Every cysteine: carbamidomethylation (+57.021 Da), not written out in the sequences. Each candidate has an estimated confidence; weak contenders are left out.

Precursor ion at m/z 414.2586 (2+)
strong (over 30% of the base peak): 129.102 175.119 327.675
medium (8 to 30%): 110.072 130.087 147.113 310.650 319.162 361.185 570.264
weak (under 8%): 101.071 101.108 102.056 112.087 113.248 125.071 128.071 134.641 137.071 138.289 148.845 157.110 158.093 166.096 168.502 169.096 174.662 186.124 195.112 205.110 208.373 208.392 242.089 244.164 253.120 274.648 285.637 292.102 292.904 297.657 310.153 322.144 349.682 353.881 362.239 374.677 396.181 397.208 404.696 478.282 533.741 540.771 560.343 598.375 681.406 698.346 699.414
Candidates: {"KTHVSKK": 0.70}
Neutral mass: 826.503 Da
Fragment ions:
101.108	a1
110.072	immonium H
129.102	y1-H2O
130.087	y1-NH3
147.113	y1
362.239	y3
598.375	y5
681.406	b6
699.414	y6

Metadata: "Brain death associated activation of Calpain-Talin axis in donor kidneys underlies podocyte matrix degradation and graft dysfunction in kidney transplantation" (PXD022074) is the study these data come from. Source organism: Homo sapiens. The sample: run type: fraction series; material: kidney cortex biopsy, pooled; fraction: gel slice 08. The sample was digested using trypsin. The measurements were made on Q Exactive HF.